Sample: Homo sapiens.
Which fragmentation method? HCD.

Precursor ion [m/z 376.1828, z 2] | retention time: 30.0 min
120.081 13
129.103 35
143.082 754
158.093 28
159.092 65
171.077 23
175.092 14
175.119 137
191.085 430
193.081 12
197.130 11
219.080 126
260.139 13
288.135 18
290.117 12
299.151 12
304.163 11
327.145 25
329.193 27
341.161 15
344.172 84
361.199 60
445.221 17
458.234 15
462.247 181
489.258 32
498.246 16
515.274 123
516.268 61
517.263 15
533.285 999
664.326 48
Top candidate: SMATWR
Reliability: 0.99
PTMs: none; Backbone bonds with an ion: 5 of 5; Protein: Villin-like protein (VILL, O15195); Position in protein: 840-845; Protein's organism: Homo sapiens; Observed mass: 750.351 Da; Residues the ladder does not order: none
Peak labels:
y4: 533.285
a2: 191.085
y3: 462.247
y1: 175.119
b2: 219.080
y4-H2O: 515.274
y2-NH3: 344.172
imm W: 159.092
y2: 361.199
y5: 664.326
y1-NH3: 158.093
internal TW: 288.135
y3-NH3: 445.221
internal TW-CO: 260.139
b3: 290.117